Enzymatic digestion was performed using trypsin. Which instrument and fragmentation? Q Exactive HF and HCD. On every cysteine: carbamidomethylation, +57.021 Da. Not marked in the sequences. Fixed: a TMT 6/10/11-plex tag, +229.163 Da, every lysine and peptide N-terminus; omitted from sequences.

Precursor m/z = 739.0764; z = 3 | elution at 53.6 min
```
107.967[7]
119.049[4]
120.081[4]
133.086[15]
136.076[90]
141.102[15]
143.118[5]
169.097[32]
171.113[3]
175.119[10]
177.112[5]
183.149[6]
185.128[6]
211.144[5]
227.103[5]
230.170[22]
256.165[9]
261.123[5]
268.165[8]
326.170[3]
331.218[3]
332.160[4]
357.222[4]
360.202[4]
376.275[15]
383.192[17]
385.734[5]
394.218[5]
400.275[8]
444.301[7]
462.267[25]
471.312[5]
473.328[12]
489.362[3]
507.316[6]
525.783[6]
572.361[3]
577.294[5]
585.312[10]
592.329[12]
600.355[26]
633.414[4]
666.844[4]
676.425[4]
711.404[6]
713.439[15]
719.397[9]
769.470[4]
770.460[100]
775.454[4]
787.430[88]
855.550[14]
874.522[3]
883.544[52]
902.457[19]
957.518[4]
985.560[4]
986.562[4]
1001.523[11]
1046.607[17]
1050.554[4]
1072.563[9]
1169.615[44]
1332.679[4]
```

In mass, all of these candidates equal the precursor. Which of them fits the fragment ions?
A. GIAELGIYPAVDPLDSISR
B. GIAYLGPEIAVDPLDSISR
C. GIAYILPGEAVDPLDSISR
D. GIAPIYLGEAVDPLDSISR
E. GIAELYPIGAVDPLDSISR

Answer A: GIAELGIYPAVDPLDSISR. Counting the matched b and y ions gives 19 for A, 10 for B, 10 for C, 10 for D and 12 for E.

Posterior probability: 99%
Explained peaks:
175.119 → y1
462.267 → y4
577.294 → y5
787.430 → y7
394.218 → y7++
902.457 → y8
1001.523 → y9
1072.563 → y10
1169.615 → y11
585.312 → y11++
1332.679 → y12
666.844 → y12++
400.275 → b2
471.312 → b3
600.355 → b4
713.439 → b5
770.460 → b6
883.544 → b7
1046.607 → b8
357.222 → y3-H2O
572.361 → a4
855.550 → a7
141.102 → int PA-CO
143.118 → int LG-CO
169.097 → int PA
171.113 → int LG
183.149 → int PL-CO
185.128 → int IA
211.144 → int PL
261.123 → int YP
268.165 → int PAV
326.170 → int DPL
332.160 → int YPA
383.192 → int PAVD
136.076 → imm. Y
230.170 → tag ion